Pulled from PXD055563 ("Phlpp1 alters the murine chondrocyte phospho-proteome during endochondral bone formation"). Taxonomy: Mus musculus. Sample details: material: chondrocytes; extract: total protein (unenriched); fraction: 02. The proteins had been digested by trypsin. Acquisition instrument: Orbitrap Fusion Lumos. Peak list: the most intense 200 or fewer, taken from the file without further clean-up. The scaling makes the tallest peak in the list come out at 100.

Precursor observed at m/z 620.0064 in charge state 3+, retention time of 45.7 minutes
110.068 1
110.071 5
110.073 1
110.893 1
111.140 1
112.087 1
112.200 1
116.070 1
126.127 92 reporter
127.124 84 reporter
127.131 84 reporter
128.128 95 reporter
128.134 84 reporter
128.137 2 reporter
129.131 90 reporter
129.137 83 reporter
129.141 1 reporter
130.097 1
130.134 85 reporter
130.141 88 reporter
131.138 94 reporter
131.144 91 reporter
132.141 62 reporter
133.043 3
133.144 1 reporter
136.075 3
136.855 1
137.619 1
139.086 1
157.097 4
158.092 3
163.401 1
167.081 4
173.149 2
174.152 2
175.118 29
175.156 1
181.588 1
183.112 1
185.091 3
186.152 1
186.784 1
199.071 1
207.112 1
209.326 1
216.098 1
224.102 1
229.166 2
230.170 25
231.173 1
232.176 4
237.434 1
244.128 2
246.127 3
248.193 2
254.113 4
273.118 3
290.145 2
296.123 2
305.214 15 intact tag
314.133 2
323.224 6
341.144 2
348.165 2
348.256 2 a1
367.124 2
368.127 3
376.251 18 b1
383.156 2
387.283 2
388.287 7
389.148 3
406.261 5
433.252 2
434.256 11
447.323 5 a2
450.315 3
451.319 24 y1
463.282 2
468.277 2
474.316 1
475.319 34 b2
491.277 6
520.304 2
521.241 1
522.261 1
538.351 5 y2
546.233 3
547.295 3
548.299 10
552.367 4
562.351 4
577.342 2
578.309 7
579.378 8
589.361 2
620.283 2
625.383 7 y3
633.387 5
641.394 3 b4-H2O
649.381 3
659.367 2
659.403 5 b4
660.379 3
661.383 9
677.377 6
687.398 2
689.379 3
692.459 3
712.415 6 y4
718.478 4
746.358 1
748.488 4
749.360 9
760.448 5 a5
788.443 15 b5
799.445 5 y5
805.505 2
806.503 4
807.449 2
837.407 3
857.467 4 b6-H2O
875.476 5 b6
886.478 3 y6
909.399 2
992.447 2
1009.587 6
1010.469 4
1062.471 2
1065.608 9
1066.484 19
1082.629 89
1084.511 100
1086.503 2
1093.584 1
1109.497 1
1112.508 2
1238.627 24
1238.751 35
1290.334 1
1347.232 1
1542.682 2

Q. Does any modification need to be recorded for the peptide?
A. Affirmative: a TMTpro tag on the N-terminus and a TMTpro tag on K13.

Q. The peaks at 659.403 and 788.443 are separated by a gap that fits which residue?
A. The step is 129.040; glutamate (E) has residue mass 129.043 and matches it.

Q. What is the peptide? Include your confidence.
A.
1. [TMTpro]-AVPSESPSSSSSK[TMTpro], 99%

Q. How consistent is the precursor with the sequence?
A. Calculated m/z 620.0065 implies an error of -0.2 ppm.

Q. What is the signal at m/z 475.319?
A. The ion observed at m/z 475.319 is b2. It represents the first 2 residues (AV), charge 1+.

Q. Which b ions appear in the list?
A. b1, b2, b4, b5 and b6.

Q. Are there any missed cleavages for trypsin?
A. Zero missed sites.